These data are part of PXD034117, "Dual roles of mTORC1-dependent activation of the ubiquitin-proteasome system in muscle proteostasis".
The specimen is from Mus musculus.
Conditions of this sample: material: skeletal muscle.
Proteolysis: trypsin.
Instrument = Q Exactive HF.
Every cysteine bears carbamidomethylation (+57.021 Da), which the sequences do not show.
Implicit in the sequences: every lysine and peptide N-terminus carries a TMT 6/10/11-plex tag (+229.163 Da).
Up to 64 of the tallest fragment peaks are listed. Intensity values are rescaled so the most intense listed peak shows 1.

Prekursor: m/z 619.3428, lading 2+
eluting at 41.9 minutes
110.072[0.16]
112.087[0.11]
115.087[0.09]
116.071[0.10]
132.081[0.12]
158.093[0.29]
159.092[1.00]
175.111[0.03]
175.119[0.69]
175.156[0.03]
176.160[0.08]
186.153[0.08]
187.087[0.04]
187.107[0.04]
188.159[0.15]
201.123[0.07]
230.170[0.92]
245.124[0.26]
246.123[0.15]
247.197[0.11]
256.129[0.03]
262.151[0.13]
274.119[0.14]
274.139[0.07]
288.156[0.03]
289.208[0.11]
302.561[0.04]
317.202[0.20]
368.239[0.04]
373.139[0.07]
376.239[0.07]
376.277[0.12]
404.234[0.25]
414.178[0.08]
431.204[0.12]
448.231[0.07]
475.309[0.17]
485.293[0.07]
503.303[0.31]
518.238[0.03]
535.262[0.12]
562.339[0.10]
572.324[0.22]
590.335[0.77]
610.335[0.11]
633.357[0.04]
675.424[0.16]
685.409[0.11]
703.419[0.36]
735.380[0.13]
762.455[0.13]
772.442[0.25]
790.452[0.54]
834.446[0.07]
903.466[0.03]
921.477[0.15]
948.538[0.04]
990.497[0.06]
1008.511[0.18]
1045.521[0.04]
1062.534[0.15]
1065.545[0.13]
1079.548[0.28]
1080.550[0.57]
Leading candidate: SSVSLSWSR (prob. 0.99)
PTMs: only the fixed ones | Share of listed intensity explained: 75% | Bond coverage: 8 of 8 | Protein match: Titin (Ttn, A2ASS6) | Protein's organism: Mus musculus | Precursor neutral mass: 1236.671 Da | Order not fixed by the main ion series: none
Matched peaks:
110.072[0.16] "none"
112.087[0.11] "immonium R-NH3"
115.087[0.09] "none"
116.071[0.10] "none"
132.081[0.12] "none"
158.093[0.29] "y1-NH3"
159.092[1.00] "immonium W"
175.111[0.03] "none"
175.119[0.69] "y1"
175.156[0.03] "none"
176.160[0.08] "none"
186.153[0.08] "none"
187.087[0.04] "none"
187.107[0.04] "internal SV"
188.159[0.15] "none"
201.123[0.07] "internal SL"
230.170[0.92] "cleaved tag"
245.124[0.26] "y2-NH3"
246.123[0.15] "internal SW-CO"
247.197[0.11] "none"
256.129[0.03] "internal SVS-H2O"
262.151[0.13] "y2"
274.119[0.14] "internal SW"
274.139[0.07] "internal SVS"
288.156[0.03] "internal SLS"
289.208[0.11] "a1"
302.561[0.04] "none"
317.202[0.20] "b1"
368.239[0.04] "none"
373.139[0.07] "none"
376.239[0.07] "a2"
376.277[0.12] "none"
404.234[0.25] "b2"
414.178[0.08] "none"
431.204[0.12] "y3-NH3"
448.231[0.07] "y3"
475.309[0.17] "a3"
485.293[0.07] "b3-H2O"
503.303[0.31] "b3"
518.238[0.03] "y4-NH3"
535.262[0.12] "y4"
562.339[0.10] "a4"
572.324[0.22] "b4-H2O"
590.335[0.77] "b4"
610.335[0.11] "parent-H2O 2+"
633.357[0.04] "none"
675.424[0.16] "a5"
685.409[0.11] "b5-H2O"
703.419[0.36] "b5"
735.380[0.13] "y6"
762.455[0.13] "a6"
772.442[0.25] "b6-H2O"
790.452[0.54] "b6"
834.446[0.07] "y7"
903.466[0.03] "y8-H2O"
921.477[0.15] "y8"
948.538[0.04] "none"
990.497[0.06] "none"
1008.511[0.18] "none"
1045.521[0.04] "none"
1062.534[0.15] "none"
1065.545[0.13] "none"
1079.548[0.28] "none"
1080.550[0.57] "none"